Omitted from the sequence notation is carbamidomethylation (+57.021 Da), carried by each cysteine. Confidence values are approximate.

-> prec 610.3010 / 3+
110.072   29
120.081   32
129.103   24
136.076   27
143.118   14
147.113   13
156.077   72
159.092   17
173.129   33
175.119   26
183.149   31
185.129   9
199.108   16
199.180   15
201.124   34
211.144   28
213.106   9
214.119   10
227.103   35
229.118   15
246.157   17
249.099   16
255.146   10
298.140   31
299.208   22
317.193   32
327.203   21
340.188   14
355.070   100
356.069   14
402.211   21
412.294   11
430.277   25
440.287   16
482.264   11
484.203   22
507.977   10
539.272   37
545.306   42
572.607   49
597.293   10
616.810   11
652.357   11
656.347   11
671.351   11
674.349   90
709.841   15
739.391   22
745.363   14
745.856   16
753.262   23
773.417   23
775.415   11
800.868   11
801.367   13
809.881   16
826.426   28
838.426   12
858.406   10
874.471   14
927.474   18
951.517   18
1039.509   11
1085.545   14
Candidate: LPEAADFGTTSSLHFVH
Est. probability: 99%
Modifications: none; Mass error: +1.1 ppm; Share of listed intensity explained: 40%; Protein: G-rich sequence factor 1 (GRSF1, Q12849); Protein positions: 388-404; Species: Homo sapiens; Residues the ladder does not order: none
Ion assignments:
110.072   29 = imm. H
120.081   32 = imm. F
129.103   24 = unknown
136.076   27 = unknown
143.118   14 = unknown
147.113   13 = unknown
156.077   72 = y1
159.092   17 = unknown
173.129   33 = unknown
175.119   26 = unknown
183.149   31 = a2
185.129   9 = unknown
199.108   16 = unknown
199.180   15 = unknown
201.124   34 = unknown
211.144   28 = b2
213.106   9 = unknown
214.119   10 = unknown
227.103   35 = unknown
229.118   15 = unknown
246.157   17 = unknown
249.099   16 = unknown
255.146   10 = y2
298.140   31 = int PEA
299.208   22 = unknown
317.193   32 = unknown
327.203   21 = unknown
340.188   14 = b3
355.070   100 = unknown
356.069   14 = unknown
402.211   21 = y3
412.294   11 = unknown
430.277   25 = unknown
440.287   16 = unknown
482.264   11 = b5
484.203   22 = int PEAAD
507.977   10 = unknown
539.272   37 = y4
545.306   42 = unknown
572.607   49 = y16(3+)
597.293   10 = b6
616.810   11 = y11(2+)
652.357   11 = y5
656.347   11 = unknown
671.351   11 = unknown
674.349   90 = unknown
709.841   15 = y13(2+)
739.391   22 = y6
745.363   14 = y14(2+)
745.856   16 = unknown
753.262   23 = unknown
773.417   23 = unknown
775.415   11 = unknown
800.868   11 = y15-H2O(2+)
801.367   13 = b8
809.881   16 = y15(2+)
826.426   28 = y7
838.426   12 = unknown
858.406   10 = y16(2+)
874.471   14 = unknown
927.474   18 = y8
951.517   18 = unknown
1039.509   11 = unknown
1085.545   14 = y10

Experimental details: Sample source (organism): Homo sapiens. Fragmented by HCD.